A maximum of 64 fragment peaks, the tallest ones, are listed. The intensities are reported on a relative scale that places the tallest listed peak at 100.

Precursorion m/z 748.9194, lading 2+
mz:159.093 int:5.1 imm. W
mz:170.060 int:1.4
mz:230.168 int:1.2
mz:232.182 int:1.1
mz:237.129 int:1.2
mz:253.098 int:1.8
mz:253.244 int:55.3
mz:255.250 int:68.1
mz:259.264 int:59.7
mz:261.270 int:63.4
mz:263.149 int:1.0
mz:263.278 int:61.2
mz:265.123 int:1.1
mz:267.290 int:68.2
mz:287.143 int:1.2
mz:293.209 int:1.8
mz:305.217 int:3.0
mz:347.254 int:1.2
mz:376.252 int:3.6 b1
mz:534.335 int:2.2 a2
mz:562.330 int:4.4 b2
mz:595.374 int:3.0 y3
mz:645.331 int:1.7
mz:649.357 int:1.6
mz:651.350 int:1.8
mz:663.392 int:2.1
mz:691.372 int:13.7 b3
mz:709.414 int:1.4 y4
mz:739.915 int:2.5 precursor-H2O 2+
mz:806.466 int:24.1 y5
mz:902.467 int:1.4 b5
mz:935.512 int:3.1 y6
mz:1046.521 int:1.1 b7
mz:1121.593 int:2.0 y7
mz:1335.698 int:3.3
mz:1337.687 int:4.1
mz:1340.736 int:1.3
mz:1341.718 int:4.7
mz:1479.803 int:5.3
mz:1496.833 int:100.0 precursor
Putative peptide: [+304.2071]-AWEPNGSK[+304.2071], probability 0.90
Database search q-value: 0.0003
Taxon: Cricetulus griseus
Measured neutral mass: 1495.824 Da
Stretches of unproven order: G6-S7

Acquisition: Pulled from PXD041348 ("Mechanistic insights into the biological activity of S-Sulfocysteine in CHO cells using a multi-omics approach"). This one is from Cricetulus griseus. The enzyme used for digestion was trypsin. The instrument was timsTOF Pro.